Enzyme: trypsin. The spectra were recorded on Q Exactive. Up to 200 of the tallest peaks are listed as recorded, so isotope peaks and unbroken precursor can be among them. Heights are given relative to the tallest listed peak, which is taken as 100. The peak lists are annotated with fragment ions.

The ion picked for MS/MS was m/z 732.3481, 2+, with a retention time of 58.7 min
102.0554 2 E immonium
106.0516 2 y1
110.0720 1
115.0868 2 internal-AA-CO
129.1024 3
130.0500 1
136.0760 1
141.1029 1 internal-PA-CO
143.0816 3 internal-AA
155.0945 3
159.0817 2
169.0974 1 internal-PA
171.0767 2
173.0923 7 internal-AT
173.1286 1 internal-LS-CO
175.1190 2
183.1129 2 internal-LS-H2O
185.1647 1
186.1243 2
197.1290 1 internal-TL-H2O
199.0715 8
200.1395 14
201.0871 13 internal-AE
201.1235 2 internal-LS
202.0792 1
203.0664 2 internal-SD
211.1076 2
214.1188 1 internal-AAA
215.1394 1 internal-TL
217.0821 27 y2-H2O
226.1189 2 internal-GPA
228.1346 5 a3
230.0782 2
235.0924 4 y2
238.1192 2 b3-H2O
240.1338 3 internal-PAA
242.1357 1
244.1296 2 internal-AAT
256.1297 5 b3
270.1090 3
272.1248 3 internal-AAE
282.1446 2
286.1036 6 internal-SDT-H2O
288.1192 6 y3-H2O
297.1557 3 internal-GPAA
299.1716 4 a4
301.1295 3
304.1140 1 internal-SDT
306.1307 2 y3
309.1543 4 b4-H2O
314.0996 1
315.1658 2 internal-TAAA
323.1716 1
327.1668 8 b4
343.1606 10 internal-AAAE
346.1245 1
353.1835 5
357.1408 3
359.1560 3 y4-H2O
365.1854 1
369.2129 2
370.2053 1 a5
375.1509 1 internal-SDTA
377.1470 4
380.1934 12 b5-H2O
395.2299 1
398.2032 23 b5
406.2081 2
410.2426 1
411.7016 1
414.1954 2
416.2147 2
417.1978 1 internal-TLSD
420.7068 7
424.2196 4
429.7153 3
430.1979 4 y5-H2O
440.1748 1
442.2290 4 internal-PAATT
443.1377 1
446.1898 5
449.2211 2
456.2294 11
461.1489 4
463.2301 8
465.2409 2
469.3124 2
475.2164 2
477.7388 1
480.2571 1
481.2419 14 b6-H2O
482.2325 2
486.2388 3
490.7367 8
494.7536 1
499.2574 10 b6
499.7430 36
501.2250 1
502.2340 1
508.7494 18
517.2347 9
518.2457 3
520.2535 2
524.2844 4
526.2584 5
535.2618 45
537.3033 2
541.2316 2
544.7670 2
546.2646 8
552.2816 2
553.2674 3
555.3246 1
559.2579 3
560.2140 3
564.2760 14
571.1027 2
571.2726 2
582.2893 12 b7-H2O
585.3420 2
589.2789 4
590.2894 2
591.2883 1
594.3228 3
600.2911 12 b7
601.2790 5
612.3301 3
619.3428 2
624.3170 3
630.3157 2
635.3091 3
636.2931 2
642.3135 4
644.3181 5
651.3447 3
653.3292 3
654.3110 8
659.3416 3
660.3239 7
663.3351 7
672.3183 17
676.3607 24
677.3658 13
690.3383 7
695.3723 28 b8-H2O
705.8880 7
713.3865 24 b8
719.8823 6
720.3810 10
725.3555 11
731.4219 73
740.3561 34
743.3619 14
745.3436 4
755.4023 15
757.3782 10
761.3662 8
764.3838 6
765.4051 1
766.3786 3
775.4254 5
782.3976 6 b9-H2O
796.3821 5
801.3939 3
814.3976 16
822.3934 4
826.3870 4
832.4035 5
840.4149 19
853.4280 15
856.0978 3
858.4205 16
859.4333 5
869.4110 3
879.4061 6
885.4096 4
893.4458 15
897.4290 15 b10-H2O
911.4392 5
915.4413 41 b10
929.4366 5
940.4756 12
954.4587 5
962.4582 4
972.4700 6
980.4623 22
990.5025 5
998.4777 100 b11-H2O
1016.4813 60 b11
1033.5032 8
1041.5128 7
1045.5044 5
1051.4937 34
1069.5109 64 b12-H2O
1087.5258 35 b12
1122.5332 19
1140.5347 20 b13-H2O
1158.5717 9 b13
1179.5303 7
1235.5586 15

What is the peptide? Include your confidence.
{"TGPAATTLSDTAAAES": "near certain"}